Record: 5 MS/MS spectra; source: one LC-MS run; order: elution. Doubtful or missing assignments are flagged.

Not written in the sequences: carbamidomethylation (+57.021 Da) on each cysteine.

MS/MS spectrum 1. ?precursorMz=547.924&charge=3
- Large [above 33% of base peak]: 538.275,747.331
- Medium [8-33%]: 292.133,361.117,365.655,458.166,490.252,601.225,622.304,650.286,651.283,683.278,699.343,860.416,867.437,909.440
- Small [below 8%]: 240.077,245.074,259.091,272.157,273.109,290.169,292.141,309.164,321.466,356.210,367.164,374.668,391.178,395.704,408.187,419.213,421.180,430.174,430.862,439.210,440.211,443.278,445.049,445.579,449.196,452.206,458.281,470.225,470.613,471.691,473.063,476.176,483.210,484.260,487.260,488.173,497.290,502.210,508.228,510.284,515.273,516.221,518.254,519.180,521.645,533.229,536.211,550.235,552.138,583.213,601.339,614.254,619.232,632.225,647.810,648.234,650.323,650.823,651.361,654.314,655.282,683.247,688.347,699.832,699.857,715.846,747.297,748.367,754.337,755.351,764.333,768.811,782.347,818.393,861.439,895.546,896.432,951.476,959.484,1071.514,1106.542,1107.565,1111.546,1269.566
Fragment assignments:
367.16,y(6)^2+
959.48,y(8) +IL
1106.54,y(9) +F
622.30,y(10)^2+ +H
650.82,y(11)^2+ +G
699.34,y(12)^2+ +P
245.07,b(2) +DE
536.21,b(5) +PGH
683.28,b(6) +F
909.44,b(8) +IL
619.23,y(5)-NH3
755.35,y(13)-NH3^2+
655.28,a(6)
Sequence: DEPGHFILPCAEEK (0.90)

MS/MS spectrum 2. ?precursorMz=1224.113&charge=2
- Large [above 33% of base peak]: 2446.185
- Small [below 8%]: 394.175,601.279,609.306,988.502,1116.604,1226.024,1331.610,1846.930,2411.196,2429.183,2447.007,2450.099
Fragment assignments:
394.18,y(3) +SCK
1116.60,y(10)
1846.93,y(17)
601.28,b(5)
1331.61,b(12)
Sequence: EELTQPASM(ox)TVQPGQLLTISCK (0.60)

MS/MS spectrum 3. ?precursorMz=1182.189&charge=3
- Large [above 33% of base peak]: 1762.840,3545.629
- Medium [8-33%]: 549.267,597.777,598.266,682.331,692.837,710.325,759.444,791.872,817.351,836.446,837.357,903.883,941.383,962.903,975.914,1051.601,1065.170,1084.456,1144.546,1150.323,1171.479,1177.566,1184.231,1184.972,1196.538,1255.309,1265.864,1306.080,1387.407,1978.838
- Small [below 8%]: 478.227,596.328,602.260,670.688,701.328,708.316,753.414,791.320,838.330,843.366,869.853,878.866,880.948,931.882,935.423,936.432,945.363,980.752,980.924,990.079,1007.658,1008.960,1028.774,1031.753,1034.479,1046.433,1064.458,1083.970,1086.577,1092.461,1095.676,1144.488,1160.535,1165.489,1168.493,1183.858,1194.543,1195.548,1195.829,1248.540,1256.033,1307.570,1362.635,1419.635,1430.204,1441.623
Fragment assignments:
478.23,y(4)
549.27,y(5) +A
1194.54,y(12)
597.78,y(12)^2+
1362.64,y(14) +PA
1419.64,y(15) +G
710.33,y(15)^2+
1762.84,y(18) +PVF
1256.03,y(25)^2+
935.42,b(9)
1034.48,b(10) +V
1978.84,b(19)
1248.54,y(13)-NH3
701.33,y(15)-H2O^2+
602.26,b(6)-H2O
Sequence: TTGCSLSEVVDM(ox)DAEGNPVFGPAPGSDAFAAAMEK (0.90)

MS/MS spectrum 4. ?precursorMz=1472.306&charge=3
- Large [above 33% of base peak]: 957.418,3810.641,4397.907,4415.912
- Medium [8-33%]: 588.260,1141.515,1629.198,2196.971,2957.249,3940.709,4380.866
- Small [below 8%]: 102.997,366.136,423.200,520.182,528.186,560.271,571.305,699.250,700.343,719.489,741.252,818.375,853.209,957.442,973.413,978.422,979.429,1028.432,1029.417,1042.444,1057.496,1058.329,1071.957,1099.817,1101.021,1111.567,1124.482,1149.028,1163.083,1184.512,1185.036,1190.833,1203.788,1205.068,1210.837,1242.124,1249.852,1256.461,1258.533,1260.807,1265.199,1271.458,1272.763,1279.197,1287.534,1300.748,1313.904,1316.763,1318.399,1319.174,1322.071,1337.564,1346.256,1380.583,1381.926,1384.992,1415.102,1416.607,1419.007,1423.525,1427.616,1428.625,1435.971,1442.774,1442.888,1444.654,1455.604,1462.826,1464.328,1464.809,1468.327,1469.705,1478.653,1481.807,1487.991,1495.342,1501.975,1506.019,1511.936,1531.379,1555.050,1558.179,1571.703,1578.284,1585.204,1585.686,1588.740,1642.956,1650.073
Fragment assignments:
700.34,y(5)
957.42,y(7) +PC
1258.53,y(10) +SDV
1444.65,y(11) +W
1042.44,y(17)^2+
2196.97,y(18) +L
2957.25,y(25)
1585.69,y(28)^2+ +GGV
1629.20,y(29)^2+ +S
3810.64,y(34)
1427.62,y(11)-NH3
588.26,b(5)-NH3
1028.43,b(9)-NH3
1141.52,b(10)-NH3
1428.63,y(11)-NH3 13C
Sequence: QFSLEPDNNISGGVEGEDCAVLESNTHAWSDVPCNFTYR (0.90)

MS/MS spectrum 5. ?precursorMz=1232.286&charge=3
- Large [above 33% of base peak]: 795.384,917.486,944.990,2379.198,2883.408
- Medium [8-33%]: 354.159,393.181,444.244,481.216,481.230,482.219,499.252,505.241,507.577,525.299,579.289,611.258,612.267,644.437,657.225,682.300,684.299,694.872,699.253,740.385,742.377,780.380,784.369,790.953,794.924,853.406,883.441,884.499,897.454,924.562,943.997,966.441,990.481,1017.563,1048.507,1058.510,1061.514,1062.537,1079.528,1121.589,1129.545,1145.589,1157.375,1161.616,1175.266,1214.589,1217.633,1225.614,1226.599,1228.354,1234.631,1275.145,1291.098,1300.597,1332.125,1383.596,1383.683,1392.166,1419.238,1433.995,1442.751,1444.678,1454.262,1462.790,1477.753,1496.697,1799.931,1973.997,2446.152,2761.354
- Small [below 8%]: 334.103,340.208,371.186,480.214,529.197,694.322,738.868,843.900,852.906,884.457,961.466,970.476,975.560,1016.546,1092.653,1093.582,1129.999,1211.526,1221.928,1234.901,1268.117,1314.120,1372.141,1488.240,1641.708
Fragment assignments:
480.21,y(4)
579.29,y(5) +V
917.49,y(8) +PLQ
1016.55,y(9) +V
1145.59,y(10) +E
694.87,y(13)^2+ +GVS
794.92,y(15)^2+ +LS
1799.93,y(17) +PN
944.00,y(18)^2+ +S
1974.00,y(19) +S
2883.41,y(28)
371.19,b(3) +QEL
499.25,b(4) +Q
482.22,b(4)-NH3
611.26,b(5)-NH3
682.30,b(6)-NH3
795.38,b(7)-NH3
1300.60,b(12)-NH3
1444.68,b(14)-NH3
2446.15,b(24)-NH3
2761.35,b(27)-NH3
1226.60,precursor-NH3^3+
525.30,int PLQVS
Sequence: QELQEALTSM(ox)GLGSLFSSPNLSGVSEVPLQVSSMR (0.90)

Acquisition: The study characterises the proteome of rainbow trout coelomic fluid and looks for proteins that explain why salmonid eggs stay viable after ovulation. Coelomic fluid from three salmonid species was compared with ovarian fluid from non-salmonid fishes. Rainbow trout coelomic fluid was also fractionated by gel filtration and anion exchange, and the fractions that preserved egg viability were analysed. The digesting enzyme was trypsin. Instrument for these spectra: timsTOF Pro.